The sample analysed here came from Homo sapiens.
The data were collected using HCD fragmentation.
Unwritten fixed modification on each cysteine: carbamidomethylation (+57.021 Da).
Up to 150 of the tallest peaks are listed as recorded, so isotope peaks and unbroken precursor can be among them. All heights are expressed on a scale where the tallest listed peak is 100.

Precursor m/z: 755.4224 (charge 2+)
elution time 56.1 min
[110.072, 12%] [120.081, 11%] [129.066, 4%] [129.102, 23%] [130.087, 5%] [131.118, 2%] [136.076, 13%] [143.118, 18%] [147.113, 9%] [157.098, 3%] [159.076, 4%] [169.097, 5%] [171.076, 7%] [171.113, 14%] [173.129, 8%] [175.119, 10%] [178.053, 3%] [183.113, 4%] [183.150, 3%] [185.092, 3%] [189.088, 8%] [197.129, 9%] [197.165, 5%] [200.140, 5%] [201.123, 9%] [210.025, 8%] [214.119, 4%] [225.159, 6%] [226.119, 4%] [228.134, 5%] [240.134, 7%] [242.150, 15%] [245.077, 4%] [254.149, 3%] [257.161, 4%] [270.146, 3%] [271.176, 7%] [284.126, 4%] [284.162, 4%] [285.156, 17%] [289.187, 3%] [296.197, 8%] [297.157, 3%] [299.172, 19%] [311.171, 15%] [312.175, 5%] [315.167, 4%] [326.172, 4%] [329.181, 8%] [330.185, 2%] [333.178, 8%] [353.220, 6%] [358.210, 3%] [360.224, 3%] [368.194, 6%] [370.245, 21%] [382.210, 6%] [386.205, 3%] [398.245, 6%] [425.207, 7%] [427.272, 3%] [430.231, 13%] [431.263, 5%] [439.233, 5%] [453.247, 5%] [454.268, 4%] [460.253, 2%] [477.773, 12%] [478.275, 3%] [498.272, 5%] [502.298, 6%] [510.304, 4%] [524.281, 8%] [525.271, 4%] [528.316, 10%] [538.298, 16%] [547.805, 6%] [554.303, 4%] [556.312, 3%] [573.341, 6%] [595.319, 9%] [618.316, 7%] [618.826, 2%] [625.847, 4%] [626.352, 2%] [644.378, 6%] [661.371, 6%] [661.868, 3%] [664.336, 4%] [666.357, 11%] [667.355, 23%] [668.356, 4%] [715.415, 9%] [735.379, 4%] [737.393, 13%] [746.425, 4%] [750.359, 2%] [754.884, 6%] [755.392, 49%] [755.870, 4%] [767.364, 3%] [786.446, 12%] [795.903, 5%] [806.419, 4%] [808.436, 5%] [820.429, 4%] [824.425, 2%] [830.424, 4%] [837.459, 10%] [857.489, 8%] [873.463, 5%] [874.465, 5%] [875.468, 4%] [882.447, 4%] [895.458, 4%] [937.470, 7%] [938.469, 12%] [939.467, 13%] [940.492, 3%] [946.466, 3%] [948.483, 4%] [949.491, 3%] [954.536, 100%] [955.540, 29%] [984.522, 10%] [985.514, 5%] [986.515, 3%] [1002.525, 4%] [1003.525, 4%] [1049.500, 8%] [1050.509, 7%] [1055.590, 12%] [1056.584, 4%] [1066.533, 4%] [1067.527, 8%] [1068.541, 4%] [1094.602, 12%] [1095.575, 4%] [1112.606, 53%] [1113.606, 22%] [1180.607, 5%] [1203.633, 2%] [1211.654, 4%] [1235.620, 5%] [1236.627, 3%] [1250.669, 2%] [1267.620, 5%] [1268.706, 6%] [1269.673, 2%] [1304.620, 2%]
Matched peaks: 147.113 is y1; 289.187 is y3; 360.224 is y4; 431.263 is y5; 502.298 is y6; 573.341 is y7; 644.378 is y8; 715.415 is y9; 358.210 is y9 2+; 786.446 is y10; 857.489 is y11; 954.536 is y12; 477.773 is y12 2+; 1055.590 is y13; 1112.606 is y14; 1268.706 is y16; 171.113 is b2; 242.150 is b3; 299.172 is b4; 398.245 is b5; 556.312 is b7; 129.102 is y1-H2O; 130.087 is y1-NH3; 200.140 is y2-H2O; 201.123 is y2-NH3; 271.176 is y3-H2O; 1094.602 is y14-H2O; 1095.575 is y14-NH3; 547.805 is y14-H2O 2+; 1250.669 is y16-H2O; 625.847 is y16-H2O 2+; 661.371 is y17-H2O 2+; 538.298 is b7-H2O; 1203.633 is b16-H2O; 143.118 is a2; 370.245 is a5; 528.316 is a7; 746.425 is precursor-H2O 2+; 129.066 is internal AG; 157.098 is internal GV; 159.076 is internal GT; 169.097 is internal PA; 214.119 is internal GVG; 228.134 is internal AGV; 240.134 is internal PAA; 270.146 is internal TPA; 285.156 is internal AGVG; 311.171 is internal PAAA; 315.167 is internal GVGT; 382.210 is internal PAAAA; 453.247 is internal PAAAAA; 312.175 is internal PAAA isotope; 478.275 is y12 2+ isotope; 626.352 is y16-H2O 2+ isotope; 661.868 is y17-H2O 2+ isotope; 955.540 is y12 isotope; 1056.584 is y13 isotope; 1113.606 is y14 isotope
Sequence: GIAGVGTPAAAAAAAAAAK
How sure: near certain, 99%
Modifications: none | Intensity explained: 52% | Cleavages seen: 16 of 18 | Protein match: Elastin (ELN, P15502) | Position in protein: 294-312 | Measured neutral mass: 1508.830 Da